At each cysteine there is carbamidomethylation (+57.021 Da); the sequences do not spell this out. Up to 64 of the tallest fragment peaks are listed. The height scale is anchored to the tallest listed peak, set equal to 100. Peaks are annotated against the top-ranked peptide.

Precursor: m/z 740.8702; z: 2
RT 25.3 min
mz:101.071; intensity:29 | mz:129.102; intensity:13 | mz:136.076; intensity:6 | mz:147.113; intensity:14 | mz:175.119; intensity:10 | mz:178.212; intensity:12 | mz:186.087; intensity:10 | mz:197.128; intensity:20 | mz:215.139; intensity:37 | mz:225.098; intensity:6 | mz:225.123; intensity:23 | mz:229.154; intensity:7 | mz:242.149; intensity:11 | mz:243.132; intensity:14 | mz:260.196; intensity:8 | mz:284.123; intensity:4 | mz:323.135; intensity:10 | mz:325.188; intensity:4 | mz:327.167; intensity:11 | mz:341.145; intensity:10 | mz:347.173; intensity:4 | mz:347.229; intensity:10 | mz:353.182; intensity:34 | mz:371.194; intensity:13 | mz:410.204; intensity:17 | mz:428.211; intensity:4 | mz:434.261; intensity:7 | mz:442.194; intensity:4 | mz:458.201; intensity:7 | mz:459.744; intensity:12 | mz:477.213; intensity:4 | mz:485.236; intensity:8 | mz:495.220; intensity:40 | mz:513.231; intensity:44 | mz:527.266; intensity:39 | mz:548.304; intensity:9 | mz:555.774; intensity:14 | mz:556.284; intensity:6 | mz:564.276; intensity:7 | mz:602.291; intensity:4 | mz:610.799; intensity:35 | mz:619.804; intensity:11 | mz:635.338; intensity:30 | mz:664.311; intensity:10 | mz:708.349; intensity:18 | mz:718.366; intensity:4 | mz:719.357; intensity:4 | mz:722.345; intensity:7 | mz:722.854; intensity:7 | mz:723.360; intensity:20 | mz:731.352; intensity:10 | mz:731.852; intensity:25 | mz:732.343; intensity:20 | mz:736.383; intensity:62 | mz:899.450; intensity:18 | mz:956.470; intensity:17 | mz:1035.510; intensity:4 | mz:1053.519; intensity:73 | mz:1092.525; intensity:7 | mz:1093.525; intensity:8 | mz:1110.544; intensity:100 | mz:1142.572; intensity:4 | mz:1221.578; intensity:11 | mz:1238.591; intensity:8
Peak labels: y(1)+ +K at 147.113, y(2)+ +L at 260.196, y(3)+ +S at 347.229, y(4)+ +S at 434.261, y(5)+ +N at 548.304, y(6)+ +S at 635.338, y(7)+ +T at 736.383, y(8)+ +Y at 899.450, y(9)+ +G at 956.470, y(10)+ +P at 1053.519, y(10)++ at 527.266, y(11)+ +G at 1110.544, y(11)++ at 555.774, y(12)+ +Q at 1238.591, y(12)++ at 619.804, b(2)+ +EL at 243.132, b(3)+ +Q at 371.194, b(4)+ +G at 428.211, y(1)-H2O+ at 129.102, y(7)-H2O+ at 718.366, y(7)-NH3+ at 719.357, y(10)-H2O+ at 1035.510, y(11)-H2O+ at 1092.525, y(11)-NH3+ at 1093.525, y(12)-H2O++ at 610.799, b(2)-H2O+ at 225.123, b(3)-H2O+ at 353.182, b(4)-H2O+ at 410.204, b(6)-H2O+ at 564.276, a(2)+ at 215.139, precursor-H2O++ at 731.852, internal-QG at 186.087, internal-LQ at 242.149, Q immonium at 101.071, Y immonium at 136.076, y(11)++ isotope at 556.284, precursor-H2O++ isotope at 732.343
Rank 1: ELQGPGYTSNSSLK
Est. probability: 99%
Precursor error: +3.6 ppm; Bond coverage: 12 of 13; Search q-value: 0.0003; Neutral mass: 1479.726 Da; Order taken from the database: E1-L2

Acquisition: Data were collected with HCD fragmentation on Orbitrap Fusion ETD. The peptides are synthetic standards.